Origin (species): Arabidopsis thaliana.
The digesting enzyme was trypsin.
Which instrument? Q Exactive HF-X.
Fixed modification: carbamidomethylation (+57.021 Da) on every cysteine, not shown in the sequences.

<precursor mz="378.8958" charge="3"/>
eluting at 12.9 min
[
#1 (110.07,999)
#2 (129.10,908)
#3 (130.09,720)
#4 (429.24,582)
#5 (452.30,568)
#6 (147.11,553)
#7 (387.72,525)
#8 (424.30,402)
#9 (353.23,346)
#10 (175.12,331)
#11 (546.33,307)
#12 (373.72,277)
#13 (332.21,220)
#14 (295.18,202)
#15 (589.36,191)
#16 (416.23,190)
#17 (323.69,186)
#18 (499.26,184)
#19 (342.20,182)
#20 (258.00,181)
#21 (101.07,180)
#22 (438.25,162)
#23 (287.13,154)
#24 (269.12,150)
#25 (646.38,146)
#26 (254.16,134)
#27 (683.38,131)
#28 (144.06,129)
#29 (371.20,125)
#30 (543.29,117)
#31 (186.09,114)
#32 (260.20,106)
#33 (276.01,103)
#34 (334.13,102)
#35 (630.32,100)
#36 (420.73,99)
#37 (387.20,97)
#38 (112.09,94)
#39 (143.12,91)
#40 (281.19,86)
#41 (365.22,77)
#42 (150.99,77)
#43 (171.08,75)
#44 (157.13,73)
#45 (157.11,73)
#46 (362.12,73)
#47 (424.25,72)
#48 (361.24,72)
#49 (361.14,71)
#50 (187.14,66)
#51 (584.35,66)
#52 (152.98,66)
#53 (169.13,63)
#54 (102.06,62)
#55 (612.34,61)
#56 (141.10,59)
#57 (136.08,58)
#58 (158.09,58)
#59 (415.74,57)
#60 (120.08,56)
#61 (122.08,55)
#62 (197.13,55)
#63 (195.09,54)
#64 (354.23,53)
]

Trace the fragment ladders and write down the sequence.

The precursor ion at m/z 378.8958 carries charge 3+, so its neutral mass is 1133.666 Da.

y-ion ladder, read starting at the C-terminus, from H2O plus a proton (19.018):
y1 147.11: +128.09 = K
y2 260.20: +113.09 = L/I
y3 361.24: +101.04 = T
y5 546.33: +185.09 = a gap, perhaps A + N, or G + Q
y6 683.38: +137.05 = H
Spacing between the final y ion and MH+: 451.29 = unidentified residues

b series | from N-terminus | start H+ (1.007):
b2 254.16: +253.15 = a gap, perhaps P + R
b3 353.23: +99.07 = V
b4 452.30: +99.07 = V
b5 589.36: +137.06 = H
b6 646.38: +57.02 = G

The complement of y 361.24 lies 128.06 from b 646.38: Q

Sequence with mass gaps: (253.15 Da)VVHGQTLK. Mass does not tell L from I, so L stands for either.

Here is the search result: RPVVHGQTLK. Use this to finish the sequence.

253.15 Da is RP, whose residues add up to 253.154.
The whole peptide comes to 1133.667 Da, against 1133.666 measured.

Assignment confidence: 99%
Fragment matches: 147.11 [y1]; 260.20 [y2]; 361.24 [y3]; 546.33 [y5]; 683.38 [y6]; 342.20 [y6²⁺]; 254.16 [b2]; 353.23 [b3]; 452.30 [b4]; 589.36 [b5]; 295.18 [b5²⁺]; 646.38 [b6]; 323.69 [b6²⁺]; 387.72 [b7²⁺]; 438.25 [b8²⁺]; 129.10 [y1-H2O]; 130.09 [y1-NH3]; 429.24 [b8-H2O²⁺]; 424.30 [a4]; 158.09 [int. GQ-CO]; 169.13 [int. PV-CO]; 186.09 [int. GQ]; 195.09 [int. HG]; 197.13 [int. PV]; 269.12 [int. GQT-H2O]; 287.13 [int. GQT]; 101.07 [Q immonium]; 110.07 [H immonium]; 112.09 [R-NH3 immonium]